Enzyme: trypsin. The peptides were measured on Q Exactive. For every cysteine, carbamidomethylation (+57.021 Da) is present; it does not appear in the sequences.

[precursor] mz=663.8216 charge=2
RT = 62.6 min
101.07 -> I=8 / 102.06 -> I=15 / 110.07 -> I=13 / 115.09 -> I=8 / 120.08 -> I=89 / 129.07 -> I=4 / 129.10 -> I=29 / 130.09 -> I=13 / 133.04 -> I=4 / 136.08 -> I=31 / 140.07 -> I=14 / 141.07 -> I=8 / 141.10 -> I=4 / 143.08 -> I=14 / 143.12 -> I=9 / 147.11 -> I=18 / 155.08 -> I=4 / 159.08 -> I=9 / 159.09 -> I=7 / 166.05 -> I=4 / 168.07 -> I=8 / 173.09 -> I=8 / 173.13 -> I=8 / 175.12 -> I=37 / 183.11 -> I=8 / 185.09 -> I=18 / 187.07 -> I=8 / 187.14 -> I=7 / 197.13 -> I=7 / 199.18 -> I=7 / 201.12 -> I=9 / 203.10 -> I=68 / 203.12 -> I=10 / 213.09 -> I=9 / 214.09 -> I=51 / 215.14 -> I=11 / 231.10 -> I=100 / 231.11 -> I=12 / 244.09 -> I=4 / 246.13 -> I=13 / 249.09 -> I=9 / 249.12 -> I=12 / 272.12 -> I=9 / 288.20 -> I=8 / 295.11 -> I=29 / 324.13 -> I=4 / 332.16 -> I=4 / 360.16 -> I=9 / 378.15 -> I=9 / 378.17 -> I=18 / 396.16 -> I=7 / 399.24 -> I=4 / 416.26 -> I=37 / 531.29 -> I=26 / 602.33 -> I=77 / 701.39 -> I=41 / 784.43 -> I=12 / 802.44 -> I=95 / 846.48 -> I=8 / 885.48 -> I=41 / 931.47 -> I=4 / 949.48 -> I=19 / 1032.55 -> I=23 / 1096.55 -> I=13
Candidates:
- TEFM(+15.99)TVADQLR | almost certain, 99%
Mods: oxidation on M4
Calculated mass: 1325.6286 Da
Precursor error: +0.1 ppm
Share of listed intensity explained: 70%
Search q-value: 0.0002
Measured neutral mass: 1325.629 Da
Peak identities: 101.07: Imm-Q | 102.06: Imm-E | 120.08: Imm-F | 159.08: int AD-CO | 173.13: int TV-CO | 175.12: y(1) | 183.11: int TV-H2O | 187.07: int AD | 201.12: int TV | 203.10: a(2) | 213.09: b(2)-H2O | 231.10: b(2) | 244.09: int DQ | 249.09: int M(+15.99)T | 288.20: y(2) | 295.11: int FM(+15.99) | 360.16: b(3)-H2O | 378.15: int FM(+15.99)T-H2O | 378.17: b(3) | 396.16: int FM(+15.99)T | 399.24: y(3)-NH3 | 416.26: y(3) | 531.29: y(4) | 602.33: y(5) | 701.39: y(6) | 784.43: y(7)-H2O | 802.44: y(7) | 885.48: y(8)-CH4SO | 931.47: y(8)-H2O | 949.48: y(8) | 1032.55: y(9)-CH4SO | 1096.55: y(9)